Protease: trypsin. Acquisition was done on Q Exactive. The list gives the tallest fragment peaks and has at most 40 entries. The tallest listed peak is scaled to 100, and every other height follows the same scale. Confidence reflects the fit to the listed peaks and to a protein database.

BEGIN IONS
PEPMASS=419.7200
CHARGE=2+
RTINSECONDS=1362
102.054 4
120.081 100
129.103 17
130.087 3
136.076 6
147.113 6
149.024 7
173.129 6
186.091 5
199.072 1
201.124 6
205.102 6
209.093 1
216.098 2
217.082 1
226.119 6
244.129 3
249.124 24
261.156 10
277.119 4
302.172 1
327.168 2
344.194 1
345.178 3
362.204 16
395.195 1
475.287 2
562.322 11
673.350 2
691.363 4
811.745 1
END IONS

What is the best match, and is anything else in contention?
  FESITNK [99%]

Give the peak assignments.
102.054 → Imm-E
120.081 → Imm-F
129.103 → y1-H2O+
130.087 → y1-NH3+
147.113 → y1+
173.129 → internal SI-CO
199.072 → internal ES-H2O
201.124 → internal SI
216.098 → internal TN
217.082 → internal ES
244.129 → y2-NH3+
249.124 → a2+
261.156 → y2+
277.119 → b2+
302.172 → internal SIT
344.194 → y3-H2O+
345.178 → y3-NH3+
362.204 → y3+
475.287 → y4+
562.322 → y5+
673.350 → y6-H2O+
691.363 → y6+

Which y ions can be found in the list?
y1, y2, y3, y4, y5 and y6.

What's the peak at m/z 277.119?
At m/z 277.119 the ion is b2+, which denotes the first 2 residues (FE), charge 1+.

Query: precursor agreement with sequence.
The deviation from the calculated m/z of 419.7189 is +2.6 ppm.

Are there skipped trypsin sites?
It has none.